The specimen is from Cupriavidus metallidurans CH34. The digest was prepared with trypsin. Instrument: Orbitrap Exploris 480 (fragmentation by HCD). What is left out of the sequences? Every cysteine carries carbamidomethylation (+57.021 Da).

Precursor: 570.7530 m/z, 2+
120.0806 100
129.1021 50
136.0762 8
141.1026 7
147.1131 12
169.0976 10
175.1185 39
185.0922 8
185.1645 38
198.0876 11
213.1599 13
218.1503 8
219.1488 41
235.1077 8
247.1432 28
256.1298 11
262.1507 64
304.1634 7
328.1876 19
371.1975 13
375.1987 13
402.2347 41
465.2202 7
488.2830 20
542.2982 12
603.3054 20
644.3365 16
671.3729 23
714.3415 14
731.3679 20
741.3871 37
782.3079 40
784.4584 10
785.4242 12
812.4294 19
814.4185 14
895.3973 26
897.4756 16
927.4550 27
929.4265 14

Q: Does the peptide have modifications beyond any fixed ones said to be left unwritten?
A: Yes. To report: oxidation on M3.

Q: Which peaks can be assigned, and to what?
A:
- y1 +R, 175.1185
- y2 +E, 304.1634
- y3 +A, 375.1987
- y4 +L, 488.2830
- y5 +D, 603.3054
- y6 +Q, 731.3679
- y6-NH3, 714.3415
- y8-CH4SO, 929.4265
- a2, 235.1077
- imm. F, 120.0806

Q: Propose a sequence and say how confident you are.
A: FDM[Oxidation]QDLAER [very high]

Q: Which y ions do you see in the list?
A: y1, y2, y3, y4, y5 and y6.